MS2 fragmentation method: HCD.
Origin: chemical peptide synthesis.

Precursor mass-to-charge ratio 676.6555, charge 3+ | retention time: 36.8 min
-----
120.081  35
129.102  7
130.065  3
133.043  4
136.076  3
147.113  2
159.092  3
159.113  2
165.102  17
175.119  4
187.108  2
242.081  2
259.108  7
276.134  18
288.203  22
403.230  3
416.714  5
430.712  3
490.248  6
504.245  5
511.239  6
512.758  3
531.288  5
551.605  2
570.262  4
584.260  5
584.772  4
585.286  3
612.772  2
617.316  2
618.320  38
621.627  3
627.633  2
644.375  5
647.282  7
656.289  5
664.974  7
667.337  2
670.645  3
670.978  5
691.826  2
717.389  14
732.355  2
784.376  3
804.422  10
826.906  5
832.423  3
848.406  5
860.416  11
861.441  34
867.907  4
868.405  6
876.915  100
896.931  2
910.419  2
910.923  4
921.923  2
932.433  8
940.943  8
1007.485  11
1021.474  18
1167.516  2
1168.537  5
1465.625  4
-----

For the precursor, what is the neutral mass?
With 1.00728 as the proton mass, (m/z − 1.00728) × 3 = 2026.945 Da.

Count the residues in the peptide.
A total of 17 residues.

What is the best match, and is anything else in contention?
FQGQRGWFC(cam)GSVSQDLR, 99%

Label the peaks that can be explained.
{"y1": 175.119, "y2": 288.203, "y3": 403.230, "y4": 531.288, "y5": 618.320, "y6": 717.389, "y7": 804.422, "y8": 861.441, "y9": 1021.474, "y9++": 511.239, "y10": 1168.537, "y10++": 584.772, "y13++": 784.376, "y14++": 848.406, "y15++": 876.915, "y16++": 940.943, "y16+++": 627.633, "b2": 276.134, "b5": 617.316, "b7": 860.416, "b7++": 430.712, "b8": 1007.485, "b8++": 504.245, "b9": 1167.516, "b9++": 584.260, "b10++": 612.772, "b11++": 656.289, "y15-H2O++": 867.907, "y15-NH3++": 868.405, "y16-NH3++": 932.433, "b2-NH3": 259.108, "b11-H2O++": 647.282, "a7": 832.423, "parent-H2O+++": 670.645, "parent-NH3+++": 670.978, "internal SV-CO": 159.113, "internal SV": 187.108, "imm. F": 120.081, "imm. C(cam)": 133.043, "imm. W": 159.092}